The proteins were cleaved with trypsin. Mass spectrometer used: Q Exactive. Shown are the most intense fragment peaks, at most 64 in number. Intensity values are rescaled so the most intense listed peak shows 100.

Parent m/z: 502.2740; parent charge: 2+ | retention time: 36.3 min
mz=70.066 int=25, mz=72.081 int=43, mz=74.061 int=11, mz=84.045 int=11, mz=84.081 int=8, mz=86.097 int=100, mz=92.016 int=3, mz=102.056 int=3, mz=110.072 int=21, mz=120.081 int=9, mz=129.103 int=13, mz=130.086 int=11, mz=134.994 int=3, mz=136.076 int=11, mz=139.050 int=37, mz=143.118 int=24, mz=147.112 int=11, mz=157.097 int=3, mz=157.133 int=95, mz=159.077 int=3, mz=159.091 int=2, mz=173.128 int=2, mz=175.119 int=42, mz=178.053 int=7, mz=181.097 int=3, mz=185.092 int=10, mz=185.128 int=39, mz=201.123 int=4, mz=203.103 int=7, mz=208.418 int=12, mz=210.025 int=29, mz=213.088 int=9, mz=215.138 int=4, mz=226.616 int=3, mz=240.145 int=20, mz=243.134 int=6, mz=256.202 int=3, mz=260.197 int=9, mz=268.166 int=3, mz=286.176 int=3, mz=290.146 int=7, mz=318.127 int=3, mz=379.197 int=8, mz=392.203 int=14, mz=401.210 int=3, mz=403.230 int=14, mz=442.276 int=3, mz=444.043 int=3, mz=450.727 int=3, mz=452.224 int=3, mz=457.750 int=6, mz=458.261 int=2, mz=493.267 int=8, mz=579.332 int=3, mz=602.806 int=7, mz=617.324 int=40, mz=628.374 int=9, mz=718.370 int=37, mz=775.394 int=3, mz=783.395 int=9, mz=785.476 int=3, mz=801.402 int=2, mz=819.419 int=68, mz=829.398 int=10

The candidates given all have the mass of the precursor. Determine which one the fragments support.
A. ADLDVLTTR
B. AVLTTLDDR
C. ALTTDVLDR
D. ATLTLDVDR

ALTTDVLDR, listed as C.

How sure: 0.99
Assignments: 175.12 (y1) | 290.15 (y2) | 403.23 (y3) | 617.32 (y5) | 718.37 (y6) | 819.42 (y7) | 185.13 (b2) | 286.18 (b3) | 801.40 (y7-H2O) | 401.21 (y7-H2O++) | 457.75 (y8-H2O++) | 268.17 (b3-H2O) | 157.13 (a2) | 493.27 (precursor-H2O++) | 185.09 (internal-TT-H2O) | 203.10 (internal-TT) | 215.14 (internal-LT) | 318.13 (internal-TTD) | 72.08 (V immonium) | 74.06 (T immonium) | 86.10 (L/I immonium)